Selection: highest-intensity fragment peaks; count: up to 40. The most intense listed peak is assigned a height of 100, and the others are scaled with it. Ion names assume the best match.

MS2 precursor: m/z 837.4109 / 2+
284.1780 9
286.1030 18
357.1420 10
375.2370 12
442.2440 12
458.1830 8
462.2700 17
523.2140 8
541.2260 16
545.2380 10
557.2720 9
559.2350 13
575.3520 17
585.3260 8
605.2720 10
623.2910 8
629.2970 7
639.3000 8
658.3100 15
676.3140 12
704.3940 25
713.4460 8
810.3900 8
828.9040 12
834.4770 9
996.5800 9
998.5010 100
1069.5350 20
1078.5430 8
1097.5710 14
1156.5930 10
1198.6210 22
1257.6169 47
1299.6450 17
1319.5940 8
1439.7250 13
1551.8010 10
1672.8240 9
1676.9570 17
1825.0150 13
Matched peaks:
| m/z | ion |
|---|---|
| 998.5010 | y8 |
| 1257.6169 | y11 |
| 704.3940 | y6 |
| 1069.5350 | y9 |
| 286.1030 | b3-H2O |
| 575.3520 | y5 |
| 462.2700 | y4 |
| 658.3100 | b7-H2O |
| 1439.7250 | y13-H2O |
| 676.3140 | b7 |
| 828.9040 | precursor-NH3++ |
| 375.2370 | y3 |
| 605.2720 | b6 |
Ranked matches:
1) N[Deamidated]TSISTAYMELSSLR, probability 0.98
Modified residues: deamidation on N1 | Formula: C70H116N18O27S | Calculated monoisotopic mass: 1672.7978 Da | Share of listed intensity explained: 52% | Cleavages seen: 7 of 14 | Organism: Homo sapiens | Observed mass: 1672.807 Da | Stretches of unproven order: N1-I4, S5-T6, Y8-M9, S13-R15

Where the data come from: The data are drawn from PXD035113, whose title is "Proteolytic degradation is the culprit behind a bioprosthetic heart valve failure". Sample species: Homo sapiens. Protein digestion was performed with trypsin. Instrument: maXis.